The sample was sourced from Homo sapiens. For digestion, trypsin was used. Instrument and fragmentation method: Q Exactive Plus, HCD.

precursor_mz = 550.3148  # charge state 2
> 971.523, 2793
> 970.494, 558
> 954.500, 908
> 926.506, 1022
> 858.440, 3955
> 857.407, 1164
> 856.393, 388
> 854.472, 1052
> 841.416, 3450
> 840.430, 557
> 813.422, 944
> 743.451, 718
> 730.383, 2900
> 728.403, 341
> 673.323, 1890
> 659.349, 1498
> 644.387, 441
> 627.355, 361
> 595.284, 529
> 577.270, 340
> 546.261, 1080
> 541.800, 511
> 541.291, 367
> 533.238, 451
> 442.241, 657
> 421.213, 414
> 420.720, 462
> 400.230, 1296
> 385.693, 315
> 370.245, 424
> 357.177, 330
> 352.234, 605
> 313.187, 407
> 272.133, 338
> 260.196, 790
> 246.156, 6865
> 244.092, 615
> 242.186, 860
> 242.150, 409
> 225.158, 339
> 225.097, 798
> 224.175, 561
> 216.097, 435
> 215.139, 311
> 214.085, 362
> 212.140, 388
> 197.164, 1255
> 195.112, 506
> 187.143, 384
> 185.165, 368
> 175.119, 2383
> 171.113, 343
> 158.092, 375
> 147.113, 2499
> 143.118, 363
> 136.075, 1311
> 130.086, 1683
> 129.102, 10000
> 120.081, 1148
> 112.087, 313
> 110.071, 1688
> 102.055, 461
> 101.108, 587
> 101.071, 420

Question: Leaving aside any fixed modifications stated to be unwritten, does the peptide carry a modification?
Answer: None.

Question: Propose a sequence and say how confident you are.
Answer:
1) KLQALNADAR [99%]

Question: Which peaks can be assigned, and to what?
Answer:
ion	m/z
y1+	175.119
y2+	246.156
y5+	546.261
y6+	659.349
y7+	730.383
y8+	858.440
y9+	971.523
b2+	242.186
b3+	370.245
b8+	854.472
y1-NH3+	158.092
y8-H2O+	840.430
y8-NH3+	841.416
y8-H2O++	420.720
y8-NH3++	421.213
y9-NH3+	954.500
b2-H2O+	224.175
b2-NH3+	225.158
b3-H2O+	352.234
a1+	101.108
parent-NH3++	541.800
internal LQ	242.150
internal LQA	313.187
immonium Q	101.071
immonium R-NH3	112.087

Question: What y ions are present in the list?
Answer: y1, y2, y5, y6, y7, y8 and y9.

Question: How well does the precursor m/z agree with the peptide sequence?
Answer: m/z calculated: 550.3146. Resulting error: +0.4 ppm.

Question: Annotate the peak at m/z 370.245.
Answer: At m/z 370.245 the ion is b3+, which denotes the first 3 residues (KLQ), charge 1+.

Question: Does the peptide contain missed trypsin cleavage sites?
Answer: 1, after K1.